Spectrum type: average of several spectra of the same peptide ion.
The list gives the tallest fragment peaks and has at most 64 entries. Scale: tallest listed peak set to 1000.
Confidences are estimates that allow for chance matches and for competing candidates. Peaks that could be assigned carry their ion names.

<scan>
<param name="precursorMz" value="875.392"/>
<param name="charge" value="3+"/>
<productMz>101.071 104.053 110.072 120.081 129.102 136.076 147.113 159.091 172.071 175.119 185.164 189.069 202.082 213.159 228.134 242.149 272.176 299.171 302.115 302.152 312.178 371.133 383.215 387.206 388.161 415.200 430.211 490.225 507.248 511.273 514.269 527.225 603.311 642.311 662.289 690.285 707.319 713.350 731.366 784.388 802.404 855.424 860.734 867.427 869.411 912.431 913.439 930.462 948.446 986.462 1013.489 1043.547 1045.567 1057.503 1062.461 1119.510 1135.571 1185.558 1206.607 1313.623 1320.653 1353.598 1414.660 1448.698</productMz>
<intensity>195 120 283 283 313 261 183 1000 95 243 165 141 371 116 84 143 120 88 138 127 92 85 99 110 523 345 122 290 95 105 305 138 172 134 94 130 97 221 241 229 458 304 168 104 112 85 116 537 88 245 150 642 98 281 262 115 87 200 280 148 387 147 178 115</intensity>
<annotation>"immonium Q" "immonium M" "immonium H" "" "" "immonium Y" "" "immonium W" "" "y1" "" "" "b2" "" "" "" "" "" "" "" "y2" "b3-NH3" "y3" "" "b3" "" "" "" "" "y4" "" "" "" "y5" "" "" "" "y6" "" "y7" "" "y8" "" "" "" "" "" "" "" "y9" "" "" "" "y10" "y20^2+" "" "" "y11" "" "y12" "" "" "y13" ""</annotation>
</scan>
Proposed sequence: SNWLGEDSSAYTQQAMAAAMQAHR
Match confidence: confident, 99%
Elemental formula: C109H166N34O38S2
Intensity explained: 42%
Protein's organism: Escherichia coli
Residues whose order the peaks leave open: S1-N2, G5-Y11

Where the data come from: In terms of species, the sample is from Escherichia coli. How were the ions fragmented? By HCD.